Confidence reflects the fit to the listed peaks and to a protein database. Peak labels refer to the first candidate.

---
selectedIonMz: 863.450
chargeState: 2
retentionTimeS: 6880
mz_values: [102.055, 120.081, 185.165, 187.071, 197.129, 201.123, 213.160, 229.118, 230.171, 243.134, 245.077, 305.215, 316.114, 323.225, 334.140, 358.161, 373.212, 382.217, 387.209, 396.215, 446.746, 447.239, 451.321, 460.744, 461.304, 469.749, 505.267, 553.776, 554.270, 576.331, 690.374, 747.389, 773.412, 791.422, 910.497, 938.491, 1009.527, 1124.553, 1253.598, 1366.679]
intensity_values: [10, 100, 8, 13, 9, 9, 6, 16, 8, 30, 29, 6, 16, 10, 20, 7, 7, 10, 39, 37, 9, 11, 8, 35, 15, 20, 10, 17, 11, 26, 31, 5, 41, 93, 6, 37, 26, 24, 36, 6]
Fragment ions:
- 461.304: b2 +[TMTpro]-GV
- 576.331: b3 +D
- 690.374: b4 +N
- 791.422: b5 +T
- 938.491: b6 +F
- 1009.527: b7 +A
- 1124.553: b8 +D
- 1253.598: b9 +E
- 1366.679: b10 +L
- 243.134: y2-H2O
- 773.412: b5-H2O
- 910.497: a6
- 185.165: internal-LV-CO
- 187.071: internal-AD
- 201.123: internal-VE-CO
- 213.160: internal-LV
- 229.118: internal-VE
- 245.077: internal-DE
- 316.114: internal-ADE
- 334.140: internal-FAD
- 358.161: internal-DEL
- 102.055: imm. E
- 120.081: imm. F
- 305.215: whole tag
Plausible peptides:
#1 [TMTpro]-GVDNTFADELVEL (99%)
Mods: a TMTpro tag on the N-terminus | Cleavages seen: 9 of 12 | Protein: Complement component 1 Q subcomponent-binding protein, mitochondrial (C1QBP, Q07021) | Residues: 247-259 | Observed mass: 1724.885 Da | Specificity: one end was not made by the enzyme

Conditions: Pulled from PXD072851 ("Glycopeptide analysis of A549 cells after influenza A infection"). Sample conditions: organism: Homo sapiens; influenza A virus; strain: A549; material: cells; fraction: F14. Cleavage enzyme: trypsin. The data were collected using HCD fragmentation.